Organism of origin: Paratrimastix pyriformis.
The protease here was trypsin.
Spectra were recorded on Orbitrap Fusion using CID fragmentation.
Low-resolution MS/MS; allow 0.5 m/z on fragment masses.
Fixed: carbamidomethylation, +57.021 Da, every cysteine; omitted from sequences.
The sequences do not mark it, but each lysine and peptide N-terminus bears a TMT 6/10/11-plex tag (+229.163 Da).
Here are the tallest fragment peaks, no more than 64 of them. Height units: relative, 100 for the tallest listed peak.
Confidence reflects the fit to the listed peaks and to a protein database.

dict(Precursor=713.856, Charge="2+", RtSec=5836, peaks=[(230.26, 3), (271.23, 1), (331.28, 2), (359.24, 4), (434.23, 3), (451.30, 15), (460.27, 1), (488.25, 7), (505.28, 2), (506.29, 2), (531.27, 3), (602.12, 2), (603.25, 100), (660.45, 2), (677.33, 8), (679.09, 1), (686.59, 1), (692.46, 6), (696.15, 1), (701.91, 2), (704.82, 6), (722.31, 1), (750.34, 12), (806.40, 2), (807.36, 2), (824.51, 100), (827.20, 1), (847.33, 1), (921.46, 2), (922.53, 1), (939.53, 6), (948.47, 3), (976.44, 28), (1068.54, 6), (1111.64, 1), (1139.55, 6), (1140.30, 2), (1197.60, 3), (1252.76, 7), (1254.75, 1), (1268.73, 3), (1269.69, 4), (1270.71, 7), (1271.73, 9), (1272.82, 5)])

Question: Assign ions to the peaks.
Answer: 451.30 y3 +YLR, 677.33 y5 +PE, 824.51 y6 +F, 939.53 y7 +D, 1068.54 y8 +E, 359.24 b1 +E, 488.25 b2 +E, 603.25 b3 +D, 750.34 b4 +F, 976.44 b6 +PE, 1139.55 b7 +Y, 1252.76 b8 +L, 434.23 y3-NH3, 660.45 y5-NH3, 806.40 y6-H2O, 921.46 y7-H2O, 331.28 a1, 460.27 a2, 948.47 a6, 704.82 parent-H2O++

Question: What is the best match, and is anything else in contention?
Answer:
1. EEDFPEYLR (high)

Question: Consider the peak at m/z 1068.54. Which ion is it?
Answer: The ion observed at m/z 1068.54 is y8. It represents the last 8 residues (EDFPEYLR), charge 1+.